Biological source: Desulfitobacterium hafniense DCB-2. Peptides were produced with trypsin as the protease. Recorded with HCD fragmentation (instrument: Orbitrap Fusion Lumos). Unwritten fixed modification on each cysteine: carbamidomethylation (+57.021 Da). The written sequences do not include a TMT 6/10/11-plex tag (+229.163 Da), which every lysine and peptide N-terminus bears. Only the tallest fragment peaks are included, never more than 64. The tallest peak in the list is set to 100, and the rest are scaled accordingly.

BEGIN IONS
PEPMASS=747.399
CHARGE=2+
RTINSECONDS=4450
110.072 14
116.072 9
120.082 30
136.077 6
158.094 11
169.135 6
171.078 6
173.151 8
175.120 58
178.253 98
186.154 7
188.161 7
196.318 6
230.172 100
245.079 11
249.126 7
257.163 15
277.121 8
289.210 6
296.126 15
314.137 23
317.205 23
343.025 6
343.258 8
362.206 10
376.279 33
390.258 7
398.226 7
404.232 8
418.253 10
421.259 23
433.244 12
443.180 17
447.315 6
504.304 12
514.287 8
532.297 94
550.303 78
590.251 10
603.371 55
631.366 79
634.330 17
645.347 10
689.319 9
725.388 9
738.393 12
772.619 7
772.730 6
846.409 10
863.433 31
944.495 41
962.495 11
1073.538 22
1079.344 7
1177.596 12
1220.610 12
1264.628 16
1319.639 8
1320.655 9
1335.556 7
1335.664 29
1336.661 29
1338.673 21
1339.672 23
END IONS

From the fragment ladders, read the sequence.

The precursor appears at m/z 747.399 with charge 2+; its neutral mass is 1492.783 Da.

y ions: C-terminus first, starting mass water plus a proton (19.018):
y1 175.120: +156.102 = R
y3 421.259: +246.139 = a gap that fits F + V (order open)
y4 550.303: +129.044 = E
y? 863.433: +313.130 = a gap that this step does not resolve
y? 962.495: +99.062 = V
y? 1177.596: +215.101 = a gap that fits N + T, or Q + S (order open)
Step from the last y ion to MH+: 316.19 = S with the terminal +229.16

Reading the b ions from the N-terminus, with a proton (1.007) as the start:
b1 317.205: +316.198 = S with the terminal +229.16
b2 418.253: +101.048 = T
b3 532.297: +114.044 = N
b4 631.366: +99.069 = V
b? 944.495: +313.129 = a gap that this step does not resolve
b? 1073.538: +129.043 = E
b? 1220.610: +147.072 = F
Subtract the last b ion from the whole peptide (MH+, less water): 255.17 = a gap that fits R + V (order open)

From b 1220.610, y 175.120 and the neutral mass: 99.07 = V

Result: STNV<gap 313.129>EFVR, incomplete where a mass is shown.

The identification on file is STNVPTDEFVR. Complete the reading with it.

313.129 = PTD (calculated 313.127)
Its calculated mass is 1492.772 Da, and the precursor gives 1492.783.

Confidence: high, 99%
Fragment ions: F immonium (120.082), y1-NH3 (158.094), y1 (175.120), intact tag (230.172), internal DE (245.079), internal EF-CO (249.126), y2-NH3 (257.163), internal EF (277.121), a1 (289.210), internal PTD-H2O (296.126), internal PTD (314.137), b1 (317.205), a2 (390.258), y3-NH3 (404.232), b2 (418.253), y3 (421.259), internal PTDE (443.180), a3 (504.304), b3-H2O (514.287), b3 (532.297), y4 (550.303), internal PTDEF (590.251), a4 (603.371), b4 (631.366), internal PTDEFV (689.319), precursor-H2O^2+ (738.393), y7-NH3 (846.409), y7 (863.433), b7 (944.495), y8 (962.495), b8 (1073.538), y10 (1177.596), b9 (1220.610)